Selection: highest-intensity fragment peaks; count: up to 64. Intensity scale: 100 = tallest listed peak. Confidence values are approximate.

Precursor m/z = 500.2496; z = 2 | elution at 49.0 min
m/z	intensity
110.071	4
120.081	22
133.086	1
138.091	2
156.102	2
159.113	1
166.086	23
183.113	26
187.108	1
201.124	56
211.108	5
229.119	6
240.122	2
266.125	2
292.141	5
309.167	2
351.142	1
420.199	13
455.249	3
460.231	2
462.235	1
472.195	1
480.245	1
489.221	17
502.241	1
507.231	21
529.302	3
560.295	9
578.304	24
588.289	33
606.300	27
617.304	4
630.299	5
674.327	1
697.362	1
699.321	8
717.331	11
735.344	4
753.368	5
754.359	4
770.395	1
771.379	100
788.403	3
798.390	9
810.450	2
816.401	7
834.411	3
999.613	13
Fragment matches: [(110.071, "immonium H"), (120.081, "immonium F"), (159.113, "internal SV-CO"), (166.086, "y1"), (187.108, "internal SV"), (201.124, "a2"), (211.108, "b2-H2O"), (229.119, "b2"), (266.125, "internal HQ"), (292.141, "internal PGH"), (420.199, "internal PGHQ"), (462.235, "y4-H2O"), (480.245, "y4"), (502.241, "b5-H2O"), (507.231, "internal PGHQS"), (606.300, "internal PGHQSV"), (617.304, "y5"), (630.299, "b6-H2O"), (674.327, "y6"), (717.331, "b7-H2O"), (735.344, "b7"), (753.368, "y7-H2O"), (754.359, "y7-NH3"), (771.379, "y7"), (816.401, "b8-H2O"), (834.411, "b8")]
Candidate sequences:
- EVPGHQSVF, probability 99%
Elemental formula: C45H66N12O14 | Share of listed intensity explained: 67% | Bond coverage: 6 of 8 | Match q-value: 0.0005 | Protein match: Cleavage and polyadenylation specificity factor subunit 2 (CPSF2, Q9P2I0) | Species: Homo sapiens

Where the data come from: The sample was taken from Homo sapiens. Sample conditions: material: primary tumor tissue (colon); clinical group: colorectal adenocarcinoma; extract: HLA class I peptides (W6/32 immunoprecipitation). Keep in mind that nobody digested this sample with a protease before measuring it. Instrument: Orbitrap Ascend.